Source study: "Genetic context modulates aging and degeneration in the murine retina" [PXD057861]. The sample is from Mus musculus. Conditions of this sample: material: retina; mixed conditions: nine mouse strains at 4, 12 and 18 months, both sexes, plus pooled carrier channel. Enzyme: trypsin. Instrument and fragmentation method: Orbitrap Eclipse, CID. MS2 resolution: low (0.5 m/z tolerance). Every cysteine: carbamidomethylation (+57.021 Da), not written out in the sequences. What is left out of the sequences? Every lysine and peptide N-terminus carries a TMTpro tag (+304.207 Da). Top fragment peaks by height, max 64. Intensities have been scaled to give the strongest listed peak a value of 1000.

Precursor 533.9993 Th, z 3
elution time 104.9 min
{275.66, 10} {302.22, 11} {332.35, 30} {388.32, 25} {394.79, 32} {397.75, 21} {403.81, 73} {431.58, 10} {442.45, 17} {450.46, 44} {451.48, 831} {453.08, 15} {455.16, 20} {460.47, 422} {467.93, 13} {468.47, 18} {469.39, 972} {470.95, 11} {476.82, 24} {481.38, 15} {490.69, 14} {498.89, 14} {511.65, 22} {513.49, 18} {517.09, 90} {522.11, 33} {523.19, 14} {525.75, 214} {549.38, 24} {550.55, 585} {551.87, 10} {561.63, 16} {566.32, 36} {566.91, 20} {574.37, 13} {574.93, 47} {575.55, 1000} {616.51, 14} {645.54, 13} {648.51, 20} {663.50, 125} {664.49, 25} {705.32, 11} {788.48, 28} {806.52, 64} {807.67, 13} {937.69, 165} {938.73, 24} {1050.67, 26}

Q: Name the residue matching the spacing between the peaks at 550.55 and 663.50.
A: Taking the difference yields 112.95, in agreement with leucine or isoleucine (L/I), residue mass 113.08.

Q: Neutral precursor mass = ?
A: First m/z − 1.00728, then × 3: 1598.976 Da.

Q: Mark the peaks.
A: y1 +K (451.48) | y2 +V (550.55) | y3 +L (663.50) | y3^2 (332.35) | y4^2 +M (397.75) | y6^2 +GT (476.82) | b5 (806.52) | b5^2 (403.81) | b6 +M (937.69) | b6^2 (469.39) | b7 +L (1050.67) | b7^2 (525.75) | b8^2 +V (575.55) | b5-H2O (788.48) | b5-H2O^2 (394.79) | b6-H2O^2 (460.47) | b7-H2O^2 (517.09) | y3 iso1 (664.49) | b5 iso1 (807.67) | b6 iso1 (938.73)

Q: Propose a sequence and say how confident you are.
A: MVIGTMLVK
How sure: confident, 99%
Next best: none

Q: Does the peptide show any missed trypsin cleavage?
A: It has none.

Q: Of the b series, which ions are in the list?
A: b5, b6, b7 and b8.

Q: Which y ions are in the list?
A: y1, y2, y3, y4 and y6.